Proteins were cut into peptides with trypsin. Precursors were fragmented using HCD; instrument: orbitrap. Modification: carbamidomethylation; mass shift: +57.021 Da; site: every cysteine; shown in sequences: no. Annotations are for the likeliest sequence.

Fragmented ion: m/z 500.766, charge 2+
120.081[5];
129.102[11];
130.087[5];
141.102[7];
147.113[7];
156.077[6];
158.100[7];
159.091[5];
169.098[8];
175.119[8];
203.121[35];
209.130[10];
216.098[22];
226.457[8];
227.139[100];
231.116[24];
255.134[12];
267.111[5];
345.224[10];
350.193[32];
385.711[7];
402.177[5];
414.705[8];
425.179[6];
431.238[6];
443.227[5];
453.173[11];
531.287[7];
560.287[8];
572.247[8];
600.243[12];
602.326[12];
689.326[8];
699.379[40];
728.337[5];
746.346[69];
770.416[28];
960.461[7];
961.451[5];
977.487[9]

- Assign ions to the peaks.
  175.119 y1 +R, 345.224 y3 +GL, 531.287 y5 +AD, 602.326 y6 +A, 699.379 y7 +P, 350.193 y7^2, 770.416 y8 +A, 385.711 y8^2, 231.116 b2 +MV, 443.227 y4-NH3, 203.121 a2

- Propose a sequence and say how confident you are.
  MVAPAADGLR
Conf.: confident, 99%